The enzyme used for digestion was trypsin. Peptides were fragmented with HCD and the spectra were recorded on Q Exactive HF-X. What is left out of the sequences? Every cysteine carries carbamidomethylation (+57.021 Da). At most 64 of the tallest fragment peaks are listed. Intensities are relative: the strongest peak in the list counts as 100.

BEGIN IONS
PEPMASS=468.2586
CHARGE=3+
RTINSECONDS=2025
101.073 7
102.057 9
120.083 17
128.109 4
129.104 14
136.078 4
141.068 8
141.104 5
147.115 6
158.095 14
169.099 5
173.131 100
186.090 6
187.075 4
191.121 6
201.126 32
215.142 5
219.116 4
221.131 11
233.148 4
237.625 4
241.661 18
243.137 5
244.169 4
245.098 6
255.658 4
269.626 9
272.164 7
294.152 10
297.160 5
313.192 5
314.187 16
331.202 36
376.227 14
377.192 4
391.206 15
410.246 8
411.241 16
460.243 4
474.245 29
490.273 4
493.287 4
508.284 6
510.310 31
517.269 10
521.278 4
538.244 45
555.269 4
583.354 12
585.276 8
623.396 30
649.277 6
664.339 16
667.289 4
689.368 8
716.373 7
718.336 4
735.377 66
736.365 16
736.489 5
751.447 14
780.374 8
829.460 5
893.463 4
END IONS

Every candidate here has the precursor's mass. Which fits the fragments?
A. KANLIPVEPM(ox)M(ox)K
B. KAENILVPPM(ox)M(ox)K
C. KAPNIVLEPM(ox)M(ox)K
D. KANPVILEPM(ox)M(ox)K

D

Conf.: 0.99
Explained peaks: 147.115 (y1), 294.152 (y2), 538.244 (y4), 269.626 (y4²⁺), 667.289 (y5), 780.374 (y6), 893.463 (y7), 314.187 (b3), 411.241 (b4), 510.310 (b5), 255.658 (b5²⁺), 623.396 (b6), 736.489 (b7), 129.104 (y1-H2O), 377.192 (y3-CH4SO), 474.245 (y4-CH4SO), 237.625 (y4-CH4SO²⁺), 649.277 (y5-H2O), 716.373 (y6-CH4SO), 829.460 (y7-CH4SO), 297.160 (b3-NH3), 493.287 (b5-NH3), 102.057 (imm E)
Apparently also in the isolation window: TVAFGEPSK/2 at m/z 468.25, with 201.126 (b2), 272.164 (b3), 331.202 (y3), 460.243 (y4), 517.269 (y5), 664.339 (y6), 735.377 (y7)